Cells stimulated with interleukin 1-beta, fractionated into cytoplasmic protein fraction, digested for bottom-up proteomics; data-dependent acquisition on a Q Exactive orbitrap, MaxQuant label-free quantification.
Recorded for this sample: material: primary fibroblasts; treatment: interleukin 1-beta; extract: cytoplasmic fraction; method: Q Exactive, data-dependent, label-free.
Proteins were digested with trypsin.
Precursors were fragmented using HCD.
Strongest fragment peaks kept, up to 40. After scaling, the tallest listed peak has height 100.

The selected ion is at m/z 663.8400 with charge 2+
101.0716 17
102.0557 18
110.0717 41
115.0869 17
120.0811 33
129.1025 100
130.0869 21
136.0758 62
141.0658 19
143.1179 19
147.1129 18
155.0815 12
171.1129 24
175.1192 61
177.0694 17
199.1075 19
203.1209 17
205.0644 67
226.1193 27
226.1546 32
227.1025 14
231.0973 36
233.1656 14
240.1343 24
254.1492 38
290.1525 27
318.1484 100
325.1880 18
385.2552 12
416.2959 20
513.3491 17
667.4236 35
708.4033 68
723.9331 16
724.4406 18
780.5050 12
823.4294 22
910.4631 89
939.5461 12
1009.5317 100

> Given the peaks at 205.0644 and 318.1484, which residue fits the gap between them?
Subtraction gives 113.0840, which matches the residue mass of leucine or isoleucine (L/I) (113.0841).

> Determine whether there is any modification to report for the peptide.
Yes, oxidation on M1.

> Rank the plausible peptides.
1. M(ox)GIVSDYEKIR [0.99]

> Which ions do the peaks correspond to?
- 1009.5317: y8
- 318.1484: b3
- 910.4631: y7
- 708.4033: y5
- 205.0644: b2
- 136.0758: imm Y
- 175.1192: y1
- 254.1492: b3-CH4SO
- 290.1525: a3
- 171.1129: internal GI
- 823.4294: y6
- 416.2959: y3
- 143.1179: internal GI-CO
- 141.0658: b2-CH4SO
- 102.0557: imm E
- 177.0694: a2

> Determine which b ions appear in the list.
b2 and b3.